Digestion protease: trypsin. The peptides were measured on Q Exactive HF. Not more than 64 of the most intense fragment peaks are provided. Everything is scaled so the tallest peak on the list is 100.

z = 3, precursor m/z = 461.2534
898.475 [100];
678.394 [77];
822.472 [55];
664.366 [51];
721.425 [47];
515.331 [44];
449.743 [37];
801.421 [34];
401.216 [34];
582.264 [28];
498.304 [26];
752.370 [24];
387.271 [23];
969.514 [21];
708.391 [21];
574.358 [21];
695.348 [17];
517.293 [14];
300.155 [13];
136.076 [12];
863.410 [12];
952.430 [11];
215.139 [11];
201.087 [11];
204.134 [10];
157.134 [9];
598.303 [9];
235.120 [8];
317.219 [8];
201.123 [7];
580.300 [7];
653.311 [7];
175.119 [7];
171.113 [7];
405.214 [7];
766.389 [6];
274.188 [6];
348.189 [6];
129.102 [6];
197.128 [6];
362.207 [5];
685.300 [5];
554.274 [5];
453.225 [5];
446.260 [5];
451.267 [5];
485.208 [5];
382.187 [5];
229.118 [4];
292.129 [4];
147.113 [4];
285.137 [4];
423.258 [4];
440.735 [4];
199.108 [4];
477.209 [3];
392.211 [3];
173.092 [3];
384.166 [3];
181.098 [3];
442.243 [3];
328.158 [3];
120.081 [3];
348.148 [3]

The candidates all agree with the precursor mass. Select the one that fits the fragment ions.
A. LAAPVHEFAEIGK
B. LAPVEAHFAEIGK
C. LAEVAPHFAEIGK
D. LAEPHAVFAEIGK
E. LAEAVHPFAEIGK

C: LAEVAPHFAEIGK. Tally of matched b and y ions: 6 for A, 8 for B, 11 for C, 6 for D and 8 for E.

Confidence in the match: very strong
What each peak is:
F immonium: 120.08
y1-H2O: 129.10
y1: 147.11
a2: 157.13
y2: 204.13
int(AEV): 300.16
y3: 317.22
int(PHF): 382.19
y7-H2O²⁺: 392.21
y7²⁺: 401.22
y8-H2O²⁺: 440.74
y4: 446.26
y8²⁺: 449.74
int(APHF): 453.23
y5: 517.29
int(PHFAE): 582.26
y6: 664.37
int(PHFAEI): 695.35
y7: 801.42
y8: 898.48
y9: 969.51